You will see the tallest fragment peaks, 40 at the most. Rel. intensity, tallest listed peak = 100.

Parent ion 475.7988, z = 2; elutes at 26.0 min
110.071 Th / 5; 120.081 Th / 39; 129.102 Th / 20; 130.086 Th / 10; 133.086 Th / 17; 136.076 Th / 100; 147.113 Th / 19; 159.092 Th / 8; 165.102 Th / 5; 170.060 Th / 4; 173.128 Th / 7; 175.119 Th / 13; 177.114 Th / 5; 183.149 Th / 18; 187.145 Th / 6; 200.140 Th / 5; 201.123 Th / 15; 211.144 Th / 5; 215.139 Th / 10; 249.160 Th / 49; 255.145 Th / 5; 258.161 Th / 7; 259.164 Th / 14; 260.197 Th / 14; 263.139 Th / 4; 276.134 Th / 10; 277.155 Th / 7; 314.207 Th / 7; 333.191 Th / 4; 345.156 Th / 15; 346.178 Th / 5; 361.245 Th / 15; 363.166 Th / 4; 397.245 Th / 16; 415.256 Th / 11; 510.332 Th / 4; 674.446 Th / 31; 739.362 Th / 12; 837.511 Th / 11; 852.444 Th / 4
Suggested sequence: LYSLLTIK
How sure: 99%
PTMs: none; Formula: C46H79N9O12; Calculated monoisotopic mass: 949.5848 Da; Precursor error: -1.9 ppm; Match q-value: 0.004; Observed mass: 949.583 Da; Stretches of unproven order: S3-L5
Fragment assignments:
- y1, 147.113
- y2, 260.197
- y3, 361.245
- y6, 674.446
- y7, 837.511
- b2, 277.155
- y1-H2O, 129.102
- y1-NH3, 130.086
- b3-H2O, 346.178
- a2, 249.160
- int SL-CO, 173.128
- int LT-CO, 187.145
- int SL, 201.123
- int LT, 215.139
- int SLL, 314.207
- int SLLT, 415.256
- Y immonium, 136.076

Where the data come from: The proteins had been digested by trypsin. Source instrument: Q Exactive.